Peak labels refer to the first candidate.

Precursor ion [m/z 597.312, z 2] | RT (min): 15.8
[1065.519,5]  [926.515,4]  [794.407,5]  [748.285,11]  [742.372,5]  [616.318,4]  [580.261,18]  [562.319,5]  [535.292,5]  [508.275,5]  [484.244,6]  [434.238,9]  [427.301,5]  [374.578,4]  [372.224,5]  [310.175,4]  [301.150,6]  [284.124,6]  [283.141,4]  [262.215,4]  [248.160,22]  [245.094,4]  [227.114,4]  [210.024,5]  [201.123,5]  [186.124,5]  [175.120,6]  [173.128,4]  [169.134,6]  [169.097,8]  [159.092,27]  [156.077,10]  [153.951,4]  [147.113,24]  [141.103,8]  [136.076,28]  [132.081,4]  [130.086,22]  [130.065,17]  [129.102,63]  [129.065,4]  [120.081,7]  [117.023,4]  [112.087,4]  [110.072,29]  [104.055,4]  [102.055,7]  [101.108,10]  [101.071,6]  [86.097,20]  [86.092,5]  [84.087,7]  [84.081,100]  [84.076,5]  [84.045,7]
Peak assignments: y_1 +K 147.113, y_2 +T 248.160, y_3 +W 434.238, y_4 +T 535.292, y_7 +GTT 794.407, y_10 +GDV 1065.519, b_2 +KG 186.124, b_3 +D 301.150, y_1-18 129.102, y_1-17 130.086, b_2-17 169.097, b_3-18 283.141, b_3-17 284.124, b_8-18 742.372, a_1 101.108, Imm-K-17 84.081, Imm-W 159.092
Sequence: KGDVGTTTWTK
Estimated confidence: 99%
Modified residues: none; Formula: C52H84N14O18; Theoretical neutral mass: 1192.6088 Da; Explained intensity: 53%; Bond coverage: 8 of 10; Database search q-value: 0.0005; From protein: AP2 domain transcription factor AP2-I (PF3D7_1007700, Q8IJW6); Location: 502-512; Species: Plasmodium falciparum; Precursor neutral mass: 1192.609 Da

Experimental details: The analysed material came from Plasmodium falciparum 3D7. Interaction partners of the Plasmodium falciparum RING-box protein Rbx1 were identified by Myc-Trap immunoprecipitation from parasites episomally expressing myc-tagged PfRbx1. Wild type D10 parasites processed the same way served as the control, with three experiments each. Sample details: genotype: episomal PfRbx1-myc expression; treatment: Myc-Trap immunoprecipitation; extract: anti-Myc immunoprecipitate eluate. Digestion: trypsin. Instrument used: Q Exactive HF. Fragmentation used: HCD.